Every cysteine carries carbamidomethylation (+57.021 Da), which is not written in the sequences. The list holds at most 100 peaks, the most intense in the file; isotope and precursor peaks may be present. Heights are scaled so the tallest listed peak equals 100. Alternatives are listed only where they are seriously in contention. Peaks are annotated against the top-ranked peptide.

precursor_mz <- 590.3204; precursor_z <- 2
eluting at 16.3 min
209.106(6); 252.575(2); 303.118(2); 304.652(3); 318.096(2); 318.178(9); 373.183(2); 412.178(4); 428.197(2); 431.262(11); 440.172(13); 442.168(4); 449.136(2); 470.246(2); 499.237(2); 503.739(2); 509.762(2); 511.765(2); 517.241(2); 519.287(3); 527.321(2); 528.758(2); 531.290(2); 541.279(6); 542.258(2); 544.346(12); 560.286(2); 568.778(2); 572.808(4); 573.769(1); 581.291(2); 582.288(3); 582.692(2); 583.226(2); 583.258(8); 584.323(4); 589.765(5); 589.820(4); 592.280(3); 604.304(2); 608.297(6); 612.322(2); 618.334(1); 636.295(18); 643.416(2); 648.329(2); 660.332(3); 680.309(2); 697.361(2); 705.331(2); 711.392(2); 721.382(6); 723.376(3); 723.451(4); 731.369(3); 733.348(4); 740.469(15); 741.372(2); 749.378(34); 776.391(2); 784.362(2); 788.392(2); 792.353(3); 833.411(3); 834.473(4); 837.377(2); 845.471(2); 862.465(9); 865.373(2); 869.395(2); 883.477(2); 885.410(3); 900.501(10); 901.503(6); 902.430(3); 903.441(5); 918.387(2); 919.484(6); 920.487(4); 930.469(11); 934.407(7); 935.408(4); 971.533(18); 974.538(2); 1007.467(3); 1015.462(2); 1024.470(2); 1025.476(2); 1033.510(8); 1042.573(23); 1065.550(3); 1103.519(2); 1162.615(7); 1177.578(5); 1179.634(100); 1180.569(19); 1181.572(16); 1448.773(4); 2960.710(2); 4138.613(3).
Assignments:
| m/z | ion |
|---|---|
| 318.178 | y3 +GNK |
| 431.262 | y4 +I |
| 544.346 | y5 +L |
| 643.416 | y6 +V |
| 740.469 | y7 +P |
| 900.501 | y8 +C |
| 971.533 | y9 +A |
| 1042.573 | y10 +A |
| 209.106 | b2 +HA |
| 440.172 | b4 +AC |
| 636.295 | b6 +PV |
| 749.378 | b7 +L |
| 862.465 | b8 +I |
| 919.484 | b9 +G |
| 527.321 | y5-17 |
| 883.477 | y8-17 |
| 731.369 | b7-18 |
| 412.178 | a4 |
| 608.297 | a6 |
| 721.382 | a7 |
| 834.473 | a8 |
| 1179.634 | precursor |
| 428.197 | int ACPV |
| 470.246 | int CPVL |
| 901.503 | y8 isotope |
| 920.487 | b9 isotope |
Ranking:
1. HAACPVLIGNK (prob. 99%)
Modifications: only the fixed ones | Formula: C51H86N16O14S | Precursor error: +2.7 ppm | Bond coverage: 9 of 10 | Observed mass: 1178.626 Da | Residues whose order the peaks leave open: N10-K11

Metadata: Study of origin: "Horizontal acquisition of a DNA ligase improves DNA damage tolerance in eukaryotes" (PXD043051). The sample derives from Adineta vaga. Recorded for this sample: material: whole animal soluble protein extract. Protease: trypsin. Acquisition instrument: timsTOF Pro.